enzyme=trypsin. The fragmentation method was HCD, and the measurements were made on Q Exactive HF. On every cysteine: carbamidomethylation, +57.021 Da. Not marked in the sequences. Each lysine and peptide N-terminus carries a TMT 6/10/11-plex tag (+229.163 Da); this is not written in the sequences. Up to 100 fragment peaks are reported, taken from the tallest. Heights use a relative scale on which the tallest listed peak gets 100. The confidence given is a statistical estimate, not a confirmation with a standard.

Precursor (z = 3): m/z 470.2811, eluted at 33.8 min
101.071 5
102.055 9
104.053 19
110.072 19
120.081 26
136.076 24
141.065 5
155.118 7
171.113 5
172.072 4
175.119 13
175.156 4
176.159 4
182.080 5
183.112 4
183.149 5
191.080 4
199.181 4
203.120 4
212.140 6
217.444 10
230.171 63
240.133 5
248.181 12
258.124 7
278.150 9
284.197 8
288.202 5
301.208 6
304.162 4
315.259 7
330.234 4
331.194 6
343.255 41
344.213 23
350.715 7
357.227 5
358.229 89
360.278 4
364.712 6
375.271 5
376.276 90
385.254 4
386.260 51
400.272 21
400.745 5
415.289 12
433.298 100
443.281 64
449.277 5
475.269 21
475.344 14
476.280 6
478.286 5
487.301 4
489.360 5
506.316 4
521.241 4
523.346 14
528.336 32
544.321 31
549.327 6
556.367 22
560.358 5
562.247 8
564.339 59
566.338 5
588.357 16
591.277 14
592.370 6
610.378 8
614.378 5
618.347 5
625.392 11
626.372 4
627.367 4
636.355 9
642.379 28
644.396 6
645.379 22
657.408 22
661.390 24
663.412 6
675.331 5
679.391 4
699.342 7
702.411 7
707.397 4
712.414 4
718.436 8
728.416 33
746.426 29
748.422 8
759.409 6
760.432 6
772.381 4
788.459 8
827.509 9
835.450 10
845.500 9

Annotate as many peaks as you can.
433.298 -> y2, 376.276 -> y1, 230.171 -> tag ion, 564.339 -> y3, 728.416 -> b6-H2O, 746.426 -> b6, 645.379 -> b5, 475.269 -> b3, 104.053 -> Imm-M, 588.357 -> b4, 415.289 -> y2-H2O, 845.500 -> b7, 718.436 -> a6, 663.412 -> y4, 560.358 -> a4, 627.367 -> b5-H2O

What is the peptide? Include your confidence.
SGTIGTVMGK
Probability: 0.99

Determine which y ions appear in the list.
y1, y2, y3 and y4.

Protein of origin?
Gasdermin E (Gsdme, F1MAG0), residues 89 to 98.

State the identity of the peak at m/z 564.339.
It is y3 at m/z 564.339: the last 3 residues (MGK), charge 1+.